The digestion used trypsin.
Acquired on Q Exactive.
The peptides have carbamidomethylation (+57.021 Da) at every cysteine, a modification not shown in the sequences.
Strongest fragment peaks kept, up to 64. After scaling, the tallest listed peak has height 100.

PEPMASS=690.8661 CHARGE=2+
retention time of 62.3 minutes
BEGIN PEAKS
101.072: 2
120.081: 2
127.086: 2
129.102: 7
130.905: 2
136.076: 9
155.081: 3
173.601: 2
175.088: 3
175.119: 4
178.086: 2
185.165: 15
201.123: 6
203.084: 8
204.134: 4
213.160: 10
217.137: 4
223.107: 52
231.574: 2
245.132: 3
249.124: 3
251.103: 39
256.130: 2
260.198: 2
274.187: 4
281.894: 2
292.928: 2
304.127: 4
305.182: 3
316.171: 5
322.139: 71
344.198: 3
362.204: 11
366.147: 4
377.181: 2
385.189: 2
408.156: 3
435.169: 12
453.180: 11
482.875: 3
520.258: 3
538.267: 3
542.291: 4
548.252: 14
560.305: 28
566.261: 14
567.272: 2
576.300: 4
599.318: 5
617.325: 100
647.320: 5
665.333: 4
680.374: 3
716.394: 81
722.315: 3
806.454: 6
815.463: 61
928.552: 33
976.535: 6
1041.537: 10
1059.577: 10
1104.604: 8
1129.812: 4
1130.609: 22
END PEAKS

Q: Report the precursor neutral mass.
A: 1379.718 Da, which is the difference m/z − 1.00728 multiplied by 2.

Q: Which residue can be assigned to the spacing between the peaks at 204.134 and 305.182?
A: Subtraction gives 101.048, which matches the residue mass of threonine (T) (101.048).

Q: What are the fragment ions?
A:
- y2 +GK, 204.13
- y3 +T, 305.18
- y4 +G, 362.20
- y6 +PT, 560.31
- y7 +G, 617.33
- y8 +V, 716.39
- y9 +V, 815.46
- y10 +L, 928.55
- y11 +M, 1059.58
- b2 +SY, 251.10
- b3 +A, 322.14
- b4 +M, 453.18
- b5 +L, 566.26
- b6 +V, 665.33
- y1-H2O, 129.10
- y6-H2O, 542.29
- y7-H2O, 599.32
- b3-H2O, 304.13
- b4-H2O, 435.17
- b5-H2O, 548.25
- b6-H2O, 647.32
- a2, 223.11
- a5, 538.27
- int GP-CO, 127.09
- int GP, 155.08
- int AM-CO, 175.09
- int LV-CO, 185.17
- int AM, 203.08
- int LV, 213.16
- int ML-CO, 217.14
- int ML, 245.13
- int GPT, 256.13
- int AML, 316.17
- int MLV, 344.20
- int YAM, 366.15
- immonium Y, 136.08

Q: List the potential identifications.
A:
#1 SYAMLVVGPTGTGK: secure, 99%

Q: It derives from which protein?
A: Dynein, axonemal, heavy chain 3, isoform D (Dnah3, Q9VZ77), residues 2284 to 2297.

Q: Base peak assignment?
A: The signal at m/z 617.325 corresponds to y7, namely the last 7 residues (GPTGTGK), charge 1+.

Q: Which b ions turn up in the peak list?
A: b2, b3, b4, b5 and b6.